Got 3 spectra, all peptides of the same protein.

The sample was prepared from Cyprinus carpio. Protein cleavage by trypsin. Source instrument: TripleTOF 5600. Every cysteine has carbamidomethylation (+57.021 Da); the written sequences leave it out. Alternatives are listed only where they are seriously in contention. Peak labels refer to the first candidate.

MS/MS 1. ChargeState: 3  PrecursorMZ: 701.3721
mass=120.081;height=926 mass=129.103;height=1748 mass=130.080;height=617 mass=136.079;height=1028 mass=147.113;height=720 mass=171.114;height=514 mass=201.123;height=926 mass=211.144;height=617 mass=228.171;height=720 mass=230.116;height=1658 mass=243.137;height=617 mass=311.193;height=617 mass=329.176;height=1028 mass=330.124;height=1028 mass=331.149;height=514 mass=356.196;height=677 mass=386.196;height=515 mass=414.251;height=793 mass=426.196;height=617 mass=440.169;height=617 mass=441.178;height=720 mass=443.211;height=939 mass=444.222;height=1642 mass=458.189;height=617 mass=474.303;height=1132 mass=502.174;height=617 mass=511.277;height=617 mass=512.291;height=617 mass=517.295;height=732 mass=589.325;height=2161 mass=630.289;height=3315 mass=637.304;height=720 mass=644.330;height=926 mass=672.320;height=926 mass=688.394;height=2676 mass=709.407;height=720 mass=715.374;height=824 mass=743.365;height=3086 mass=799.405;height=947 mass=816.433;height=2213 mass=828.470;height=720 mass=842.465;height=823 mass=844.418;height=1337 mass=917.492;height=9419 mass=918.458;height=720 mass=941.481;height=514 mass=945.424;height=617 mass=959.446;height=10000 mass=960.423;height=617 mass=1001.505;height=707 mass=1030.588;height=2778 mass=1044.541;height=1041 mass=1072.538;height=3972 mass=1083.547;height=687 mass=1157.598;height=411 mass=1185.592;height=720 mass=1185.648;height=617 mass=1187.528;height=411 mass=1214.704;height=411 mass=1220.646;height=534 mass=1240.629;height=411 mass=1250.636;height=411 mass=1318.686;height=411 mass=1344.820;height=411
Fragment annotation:
m/z 147.113: y1 +K
m/z 589.325: y5
m/z 688.394: y6 +V
m/z 816.433: y7 +Q
m/z 917.492: y8 +T
m/z 1030.588: y9 +I
m/z 329.176: b3 +KAE
m/z 630.289: b5 +DW
m/z 743.365: b6 +I
m/z 844.418: b7 +T
m/z 959.446: b8 +D
m/z 1072.538: b9 +I
m/z 1185.592: b10 +I
m/z 129.103: y1-H2O
m/z 228.171: y2-H2O
m/z 799.405: y7-NH3
m/z 426.196: b4-H2O
m/z 715.374: a6
m/z 1044.541: a9
m/z 443.211: internal-VDDI
m/z 458.189: internal-QVDD
Call: KAEDWITDIITQVDDIVK (confidence 99%)

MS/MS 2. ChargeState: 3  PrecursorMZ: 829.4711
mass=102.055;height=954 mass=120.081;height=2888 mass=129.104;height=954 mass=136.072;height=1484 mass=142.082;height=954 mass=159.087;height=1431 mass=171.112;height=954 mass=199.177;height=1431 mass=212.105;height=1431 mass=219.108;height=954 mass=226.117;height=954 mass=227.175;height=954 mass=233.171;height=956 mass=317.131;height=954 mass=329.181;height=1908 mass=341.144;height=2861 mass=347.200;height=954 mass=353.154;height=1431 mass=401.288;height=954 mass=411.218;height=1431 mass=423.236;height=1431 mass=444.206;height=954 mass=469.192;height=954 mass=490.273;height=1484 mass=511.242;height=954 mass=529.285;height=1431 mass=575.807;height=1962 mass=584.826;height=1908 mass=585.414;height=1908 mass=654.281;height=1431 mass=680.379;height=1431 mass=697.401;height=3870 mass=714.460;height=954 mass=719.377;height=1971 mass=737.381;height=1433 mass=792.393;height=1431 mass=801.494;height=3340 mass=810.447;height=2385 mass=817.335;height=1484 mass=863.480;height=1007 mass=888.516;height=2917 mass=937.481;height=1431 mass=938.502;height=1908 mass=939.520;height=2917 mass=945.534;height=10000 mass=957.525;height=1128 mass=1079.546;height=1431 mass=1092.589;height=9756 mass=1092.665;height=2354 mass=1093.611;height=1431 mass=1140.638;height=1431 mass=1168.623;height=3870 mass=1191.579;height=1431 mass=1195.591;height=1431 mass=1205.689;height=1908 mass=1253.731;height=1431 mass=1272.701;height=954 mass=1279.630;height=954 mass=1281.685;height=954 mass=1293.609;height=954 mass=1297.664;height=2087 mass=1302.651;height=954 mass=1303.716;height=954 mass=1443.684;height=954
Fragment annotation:
m/z 401.288: y3 +LLR
m/z 585.414: y5 +AL
m/z 714.460: y6 +E
m/z 801.494: y7 +S
m/z 888.516: y8 +S
m/z 945.534: y9 +G
m/z 1092.589: y10 +F
m/z 1205.689: y11 +L
m/z 227.175: b2 +LI
m/z 697.401: b6
m/z 939.520: b8 +IE
m/z 1168.623: b10 +TQ
m/z 584.826: b10^2
m/z 680.379: b6-NH3
m/z 575.807: b10-H2O^2
m/z 199.177: a2
m/z 1140.638: a10
m/z 102.055: immonium E
m/z 120.081: immonium F
Call: LIRDQAIETQLLFGSSEALLLR (confidence 99%)

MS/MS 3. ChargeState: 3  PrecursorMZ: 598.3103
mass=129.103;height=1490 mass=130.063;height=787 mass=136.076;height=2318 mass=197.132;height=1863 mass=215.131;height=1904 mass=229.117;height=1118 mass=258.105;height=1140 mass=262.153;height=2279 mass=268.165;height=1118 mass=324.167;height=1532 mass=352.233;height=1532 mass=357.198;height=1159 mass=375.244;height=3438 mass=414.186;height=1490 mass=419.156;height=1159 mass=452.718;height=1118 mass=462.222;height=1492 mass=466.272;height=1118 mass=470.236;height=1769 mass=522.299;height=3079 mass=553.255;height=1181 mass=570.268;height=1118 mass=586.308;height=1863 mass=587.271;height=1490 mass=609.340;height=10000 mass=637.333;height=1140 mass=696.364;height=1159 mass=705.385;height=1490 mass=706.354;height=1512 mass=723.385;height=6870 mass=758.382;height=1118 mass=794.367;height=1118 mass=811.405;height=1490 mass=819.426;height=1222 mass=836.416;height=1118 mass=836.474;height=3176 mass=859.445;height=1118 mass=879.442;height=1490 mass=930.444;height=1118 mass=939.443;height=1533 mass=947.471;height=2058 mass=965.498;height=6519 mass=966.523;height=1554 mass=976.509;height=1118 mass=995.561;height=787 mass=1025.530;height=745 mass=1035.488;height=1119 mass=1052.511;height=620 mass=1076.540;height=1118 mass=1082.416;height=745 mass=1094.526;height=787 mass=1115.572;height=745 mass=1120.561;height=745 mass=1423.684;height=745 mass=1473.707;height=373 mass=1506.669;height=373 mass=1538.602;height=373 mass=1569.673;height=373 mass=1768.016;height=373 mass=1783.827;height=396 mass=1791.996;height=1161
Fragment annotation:
m/z 262.153: y2 +SR
m/z 375.244: y3 +I
m/z 522.299: y4 +F
m/z 609.340: y5 +S
m/z 723.385: y6 +N
m/z 836.474: y7 +L
m/z 965.498: y8 +E
m/z 1094.526: y9 +E
m/z 1423.684: y12 +NNT
m/z 705.385: y6-H2O
m/z 706.354: y6-NH3
m/z 819.426: y7-NH3
m/z 1076.540: y9-H2O
m/z 352.233: b3-H2O
m/z 466.272: b4-H2O
m/z 811.405: b7-NH3
m/z 939.443: b8-H2O
m/z 470.236: b8-H2O^2
Call: QIKNNTEELNSFISR (confidence 99%)

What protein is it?
Uncharacterized protein LOC109112541 isoform X1 (LOC109112541, A0A9Q9W4Z4).

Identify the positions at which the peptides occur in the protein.
LIRDQAIETQLLFGSSEALLLR (55-76), KAEDWITDIITQVDDIVK (110-127), QIKNNTEELNSFISR (188-202).

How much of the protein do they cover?
covered=55; length=406 residues; coverage=14%